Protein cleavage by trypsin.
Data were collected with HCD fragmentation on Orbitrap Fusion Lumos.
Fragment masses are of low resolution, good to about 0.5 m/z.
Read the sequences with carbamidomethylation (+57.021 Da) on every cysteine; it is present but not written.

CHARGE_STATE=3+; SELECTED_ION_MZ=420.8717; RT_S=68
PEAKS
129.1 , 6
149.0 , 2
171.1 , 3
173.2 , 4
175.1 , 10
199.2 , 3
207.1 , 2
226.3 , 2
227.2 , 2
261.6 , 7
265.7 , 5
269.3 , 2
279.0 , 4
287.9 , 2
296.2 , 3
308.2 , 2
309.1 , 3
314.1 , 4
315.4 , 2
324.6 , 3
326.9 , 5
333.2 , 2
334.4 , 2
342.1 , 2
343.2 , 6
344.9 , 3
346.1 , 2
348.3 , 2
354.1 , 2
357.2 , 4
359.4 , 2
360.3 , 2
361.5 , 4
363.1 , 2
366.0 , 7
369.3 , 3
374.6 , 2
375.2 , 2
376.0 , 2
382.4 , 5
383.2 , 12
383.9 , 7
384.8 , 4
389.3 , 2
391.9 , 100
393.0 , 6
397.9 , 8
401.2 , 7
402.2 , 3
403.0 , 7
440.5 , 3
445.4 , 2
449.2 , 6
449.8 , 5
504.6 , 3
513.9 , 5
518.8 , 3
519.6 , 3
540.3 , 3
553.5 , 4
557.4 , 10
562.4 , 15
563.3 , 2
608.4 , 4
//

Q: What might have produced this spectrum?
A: {"M(+15.99)SEDPKRPER": 0.99}

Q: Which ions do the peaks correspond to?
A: y1 (175.1) | y3-18 or y6-17(2+) (383.2) | y6(2+) (391.9) | y3 (401.2) | y3 13C (402.2) | y4 or y9(2+) (557.4)

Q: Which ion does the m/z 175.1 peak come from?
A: That's y1 at m/z 175.1, in other words the last residue (R), charge 1+.